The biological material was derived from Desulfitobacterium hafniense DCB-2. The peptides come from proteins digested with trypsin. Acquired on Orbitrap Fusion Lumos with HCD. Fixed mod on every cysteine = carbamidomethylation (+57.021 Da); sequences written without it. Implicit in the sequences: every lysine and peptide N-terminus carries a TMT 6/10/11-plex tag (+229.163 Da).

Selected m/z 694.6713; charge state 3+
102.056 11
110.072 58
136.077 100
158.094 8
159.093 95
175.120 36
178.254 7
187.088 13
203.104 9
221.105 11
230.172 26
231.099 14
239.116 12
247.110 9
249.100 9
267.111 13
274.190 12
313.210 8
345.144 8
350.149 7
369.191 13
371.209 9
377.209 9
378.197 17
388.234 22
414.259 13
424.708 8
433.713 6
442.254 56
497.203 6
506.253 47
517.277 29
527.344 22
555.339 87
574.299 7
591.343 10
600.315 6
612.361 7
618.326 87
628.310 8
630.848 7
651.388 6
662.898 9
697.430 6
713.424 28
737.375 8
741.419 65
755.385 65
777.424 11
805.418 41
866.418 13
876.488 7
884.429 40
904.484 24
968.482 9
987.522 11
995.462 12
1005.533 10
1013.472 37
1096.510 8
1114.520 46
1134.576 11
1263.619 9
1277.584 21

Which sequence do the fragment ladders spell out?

The precursor appears at m/z 694.6713 with charge 3+; its neutral mass is 2080.992 Da.

From the C-terminus, the y series, with water plus one proton (19.018) as its origin:
y1 175.120: +156.102 = R
y2 274.190: +99.070 = V
y3 388.234: +114.044 = N
y4 517.277: +129.043 = E
y5 618.326: +101.049 = T
y6 755.385: +137.059 = H
y7 884.429: +129.044 = E
y8 1013.472: +129.043 = E
y9 1114.520: +101.048 = T
y10 1277.584: +163.064 = Y
MH+ - last y ion: 804.42 = an unread stretch

b ions: N-terminus first, starting mass one proton (1.007):
b1 377.209: +376.202 = M(+15.99) with the terminal +229.16
b2 506.253: +129.044 = E
b4 805.418: +299.165 = a gap consistent with L/I + W
b5 968.482: +163.064 = Y

These steps get as far as M[Oxidation]E[gap 299.165]YTEEHTENVR, leaving the gaps open.

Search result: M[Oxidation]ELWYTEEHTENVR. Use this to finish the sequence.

LW weighs 299.163, for the gap of 299.165.
Whole peptide: calculated 2080.973 Da, measured 2080.992.

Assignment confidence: 0.99
Peak assignments:
175.12,y1
274.19,y2
388.23,y3
517.28,y4
618.33,y5
755.39,y6
378.20,y6++
884.43,y7
1013.47,y8
1114.52,y9
1277.58,y10
377.21,b1
506.25,b2
805.42,b4
968.48,b5
158.09,y1-NH3
371.21,y3-NH3
600.32,y5-H2O
737.38,y6-H2O
369.19,y6-H2O++
866.42,y7-H2O
433.71,y7-H2O++
995.46,y8-H2O
1096.51,y9-H2O
442.25,b2-CH4SO
555.34,b3-CH4SO
741.42,b4-CH4SO
904.48,b5-CH4SO
1005.53,b6-CH4SO
1134.58,b7-CH4SO
1263.62,b8-CH4SO
591.34,a3
777.42,a4
203.10,TE-CO internal
221.11,HT-H2O internal
231.10,TE internal
239.12,HT internal
249.10,EH-H2O internal
267.11,EH internal
345.14,TEN internal
497.20,TEEH internal
102.06,imm E
110.07,imm H
136.08,imm Y
159.09,imm W
230.17,tag ion